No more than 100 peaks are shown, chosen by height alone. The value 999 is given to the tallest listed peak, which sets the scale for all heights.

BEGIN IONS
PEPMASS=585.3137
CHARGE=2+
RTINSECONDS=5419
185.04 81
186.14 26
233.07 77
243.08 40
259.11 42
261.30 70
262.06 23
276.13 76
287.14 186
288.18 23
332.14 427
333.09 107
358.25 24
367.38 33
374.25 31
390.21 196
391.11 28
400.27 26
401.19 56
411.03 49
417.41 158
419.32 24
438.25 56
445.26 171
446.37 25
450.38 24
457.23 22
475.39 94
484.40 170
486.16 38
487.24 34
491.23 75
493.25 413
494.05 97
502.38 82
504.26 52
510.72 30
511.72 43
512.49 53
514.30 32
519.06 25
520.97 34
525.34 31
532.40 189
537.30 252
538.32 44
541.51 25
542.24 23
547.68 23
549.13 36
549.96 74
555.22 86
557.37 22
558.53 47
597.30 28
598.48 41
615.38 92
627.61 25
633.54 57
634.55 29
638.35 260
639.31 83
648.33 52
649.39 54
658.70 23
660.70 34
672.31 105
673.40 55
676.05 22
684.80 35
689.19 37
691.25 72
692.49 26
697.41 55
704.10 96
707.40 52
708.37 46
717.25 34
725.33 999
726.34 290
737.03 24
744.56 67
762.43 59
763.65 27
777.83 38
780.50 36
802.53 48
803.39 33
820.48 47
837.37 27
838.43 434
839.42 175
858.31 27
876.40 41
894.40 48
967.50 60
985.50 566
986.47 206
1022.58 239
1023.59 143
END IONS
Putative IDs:
- ALFLSTFGGKE (99%)
PTMs: none; Chemical formula: C55H84N12O16; Error: +0.0 ppm; Backbone bonds with an ion: 9 of 10; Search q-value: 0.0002; Source protein: Protein transport protein sec31 (sec31, O13637); Species: Schizosaccharomyces pombe; Measured neutral mass: 1168.613 Da
Identified fragments: b2 (185.04); y2-NH3 (259.11); y2 (276.13); b3 (332.14); y4 (390.21); y4 13C (391.11); b4 (445.26); b4 13C (446.37); y9-H2O^2 (484.40); y9^2 (493.25); b5-H2O (514.30); b5 (532.40); y5 (537.30); y5 13C (538.32); b6-H2O (615.38); y6 (638.35); y6 13C (639.31); y7-H2O (707.40); y7 (725.33); y7 13C (726.34); b7-H2O (762.43); b7 (780.50); b8 (837.37); y8 (838.43); y8 13C (839.42); b9 (894.40); y9-H2O (967.50); y9 (985.50); y9 13C (986.47); b10 (1022.58); b10 13C (1023.59)

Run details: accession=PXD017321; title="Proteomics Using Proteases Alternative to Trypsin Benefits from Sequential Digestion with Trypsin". Sample: Schizosaccharomyces pombe OY26. The sample: strain: oy26; material: whole cell lysate; extract: in-gel digest with GluC. Proteins were proteolysed with Glu-C. The mass spectrometer used was LTQ Orbitrap Elite, with CID as the fragmentation method. Fragment tolerance: 0.5 m/z.